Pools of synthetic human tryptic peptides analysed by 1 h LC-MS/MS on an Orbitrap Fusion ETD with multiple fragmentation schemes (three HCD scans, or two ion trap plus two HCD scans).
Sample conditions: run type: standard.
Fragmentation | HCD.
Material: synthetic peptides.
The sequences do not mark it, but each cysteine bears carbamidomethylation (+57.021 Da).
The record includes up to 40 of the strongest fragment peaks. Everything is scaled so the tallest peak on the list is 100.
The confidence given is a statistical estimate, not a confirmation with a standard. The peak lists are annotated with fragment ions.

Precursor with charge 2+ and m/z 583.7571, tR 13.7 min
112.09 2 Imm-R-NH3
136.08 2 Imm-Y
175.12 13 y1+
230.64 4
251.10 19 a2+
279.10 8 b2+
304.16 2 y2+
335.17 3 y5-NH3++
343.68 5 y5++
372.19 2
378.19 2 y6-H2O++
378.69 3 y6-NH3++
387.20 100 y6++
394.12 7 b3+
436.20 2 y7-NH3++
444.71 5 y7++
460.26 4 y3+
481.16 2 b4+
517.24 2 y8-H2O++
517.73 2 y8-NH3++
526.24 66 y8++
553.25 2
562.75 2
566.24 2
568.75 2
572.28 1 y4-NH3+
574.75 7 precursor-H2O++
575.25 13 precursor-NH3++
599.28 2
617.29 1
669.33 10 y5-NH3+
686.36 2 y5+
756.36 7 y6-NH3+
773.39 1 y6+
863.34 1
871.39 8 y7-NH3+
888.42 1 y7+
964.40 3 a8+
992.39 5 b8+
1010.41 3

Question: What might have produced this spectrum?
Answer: DYDSPERER
Confidence: 99%
Other contenders: none

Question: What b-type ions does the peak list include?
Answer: b2, b3, b4 and b8.

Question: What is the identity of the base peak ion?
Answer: It is y6++ at m/z 387.20: the last 6 residues (SPERER), charge 2+.

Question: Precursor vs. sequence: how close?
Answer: The theoretical value, m/z 583.7573, yields a relative error of -0.3 ppm.